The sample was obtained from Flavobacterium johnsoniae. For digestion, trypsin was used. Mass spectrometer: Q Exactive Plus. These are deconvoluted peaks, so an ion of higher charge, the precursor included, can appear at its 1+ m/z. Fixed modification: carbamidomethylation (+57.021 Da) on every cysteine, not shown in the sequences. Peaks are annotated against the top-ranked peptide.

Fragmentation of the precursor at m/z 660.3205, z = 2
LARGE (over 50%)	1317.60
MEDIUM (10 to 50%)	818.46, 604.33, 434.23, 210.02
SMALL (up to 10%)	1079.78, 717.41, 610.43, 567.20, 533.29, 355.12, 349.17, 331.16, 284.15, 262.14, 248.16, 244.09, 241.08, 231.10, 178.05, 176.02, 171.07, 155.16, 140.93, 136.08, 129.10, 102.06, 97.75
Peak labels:
ion	m/z
y(2)	248.16
y(4)	434.23
y(5)	533.29
y(6)	604.33
y(7)	717.41
y(8)	818.46
y(1)-H2O	129.10
b(2)-H2O	241.08
b(3)-H2O	355.12
a(1)	102.06
a(2)	231.10
Peptide: EENETLAVGETK
Assignment confidence: confident, 99%
Modified residues: none
Calculated monoisotopic mass: 1318.6252 Da
Error: +0.9 ppm
Intensity explained: 34%
Neutral mass: 1318.626 Da
Stretches of unproven order: E1-E4, G9-E10, T11-K12